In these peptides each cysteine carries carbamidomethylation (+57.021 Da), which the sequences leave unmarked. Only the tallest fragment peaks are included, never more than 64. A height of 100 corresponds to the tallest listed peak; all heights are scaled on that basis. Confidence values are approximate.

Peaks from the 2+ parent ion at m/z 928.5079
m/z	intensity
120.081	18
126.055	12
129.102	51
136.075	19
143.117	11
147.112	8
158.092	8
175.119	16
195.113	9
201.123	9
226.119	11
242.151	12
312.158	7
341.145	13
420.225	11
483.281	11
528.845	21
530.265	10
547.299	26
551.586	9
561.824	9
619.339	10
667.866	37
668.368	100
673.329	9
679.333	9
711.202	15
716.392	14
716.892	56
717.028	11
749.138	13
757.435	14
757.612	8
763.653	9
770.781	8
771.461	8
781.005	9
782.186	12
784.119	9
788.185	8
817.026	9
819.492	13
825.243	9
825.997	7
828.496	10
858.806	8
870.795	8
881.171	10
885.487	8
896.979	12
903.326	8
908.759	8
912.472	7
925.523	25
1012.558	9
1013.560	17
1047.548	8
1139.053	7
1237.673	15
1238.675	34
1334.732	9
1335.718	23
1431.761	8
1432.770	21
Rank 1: [Gln->pyro-Glu]-QSILPPPQSPAPIPFQR
Estimated probability: 99%
Measured neutral mass: 1855.001 Da
Order taken from the database: Q1-I3, P10-A11, P12-I13, P14-Q16
What each peak is:
120.081	18	imm(F)
126.055	12	none
129.102	51	none
136.075	19	none
143.117	11	none
147.112	8	none
158.092	8	y1-NH3
175.119	16	y1
195.113	9	none
201.123	9	none
226.119	11	none
242.151	12	none
312.158	7	b3
341.145	13	none
420.225	11	internal-PPPQ
483.281	11	none
528.845	21	none
530.265	10	y4-NH3
547.299	26	y4
551.586	9	none
561.824	9	none
619.339	10	b6
667.866	37	y12^2+
668.368	100	none
673.329	9	none
679.333	9	none
711.202	15	none
716.392	14	b7
716.892	56	none
717.028	11	none
749.138	13	none
757.435	14	y6
757.612	8	none
763.653	9	none
770.781	8	none
771.461	8	none
781.005	9	none
782.186	12	none
784.119	9	none
788.185	8	none
817.026	9	none
819.492	13	none
825.243	9	none
825.997	7	none
828.496	10	none
858.806	8	none
870.795	8	none
881.171	10	none
885.487	8	none
896.979	12	none
903.326	8	none
908.759	8	none
912.472	7	none
925.523	25	y8
1012.558	9	y9
1013.560	17	none
1047.548	8	none
1139.053	7	none
1237.673	15	y11
1238.675	34	none
1334.732	9	y12
1335.718	23	none
1431.761	8	y13
1432.770	21	none

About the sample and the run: Species of origin: Mus musculus. Conditions of this sample: material: keratinocytes; genotype: Cre-inducible TurboID-MAP3K1 transgenic. Peptides were generated by digestion with trypsin. Fragmentation: HCD; instrument: Orbitrap Eclipse.